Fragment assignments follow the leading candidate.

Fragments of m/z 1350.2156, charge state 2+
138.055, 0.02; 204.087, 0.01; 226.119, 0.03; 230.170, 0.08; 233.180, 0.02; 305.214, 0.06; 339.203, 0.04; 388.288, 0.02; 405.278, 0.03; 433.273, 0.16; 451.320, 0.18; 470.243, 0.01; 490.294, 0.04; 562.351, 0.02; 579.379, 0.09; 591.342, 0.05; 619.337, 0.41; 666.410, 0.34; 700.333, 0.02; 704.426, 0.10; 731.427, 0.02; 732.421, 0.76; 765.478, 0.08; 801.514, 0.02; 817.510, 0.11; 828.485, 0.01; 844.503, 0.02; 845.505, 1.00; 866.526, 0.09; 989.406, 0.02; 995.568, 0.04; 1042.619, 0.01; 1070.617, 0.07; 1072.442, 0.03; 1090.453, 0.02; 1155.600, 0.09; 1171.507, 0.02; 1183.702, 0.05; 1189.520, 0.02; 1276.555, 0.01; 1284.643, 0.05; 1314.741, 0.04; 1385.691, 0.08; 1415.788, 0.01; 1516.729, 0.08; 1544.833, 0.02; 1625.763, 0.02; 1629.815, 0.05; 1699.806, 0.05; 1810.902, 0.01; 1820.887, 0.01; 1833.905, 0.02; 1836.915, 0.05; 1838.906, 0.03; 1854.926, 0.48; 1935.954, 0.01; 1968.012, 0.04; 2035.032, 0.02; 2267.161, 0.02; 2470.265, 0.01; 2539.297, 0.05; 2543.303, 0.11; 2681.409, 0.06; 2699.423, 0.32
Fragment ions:
* 451.320 = y1
* 579.379 = y2
* 666.410 = y3
* 765.478 = y4
* 866.526 = y5
* 995.568 = y6
* 1155.600 = y7
* 1284.643 = y8
* 1385.691 = y9
* 1516.729 = y10
* 1629.815 = y11
* 1854.926 = y13
* 1968.012 = y14
* 2267.161 = y17
* 433.273 = b1
* 490.294 = b2
* 619.337 = b3
* 732.421 = b4
* 845.505 = b5
* 1070.617 = b7
* 1183.702 = b8
* 1314.741 = b9
* 1415.788 = b10
* 1544.833 = b11
* 1833.905 = b13
* 562.351 = y2-NH3
* 1836.915 = y13-H2O
* 828.485 = b5-NH3
* 405.278 = a1
* 591.342 = a3
* 704.426 = a4
* 817.510 = a5
* 1042.619 = a7
* 2699.423 = precursor
* 226.119 = PQ internal
* 339.203 = IPQ internal
* 470.243 = PQLM internal
* 700.333 = PQLMTE internal
* 305.214 = cleaved tag
Plausible peptides:
* [+304.2071]-QGEIIPQLMTEC[+57.0215]ETVSQK[+304.2071], 99%
Modified residues: a TMTpro tag on the N-terminus, carbamidomethylation on C12 and a TMTpro tag on K18; Calculated monoisotopic mass: 2698.4167 Da; Share of listed intensity explained: 88%; Precursor neutral mass: 2698.417 Da; Order taken from the database: P6-Q7

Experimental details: Organism(s): Python bivittatus. Sample conditions: material: heart ventricle tissue; mixed: pooled feeding timepoints (TMT multiplex). Proteolytic enzyme: trypsin. The spectra were recorded on Q Exactive HF-X. Note that fragments of known charge are reported as if singly charged.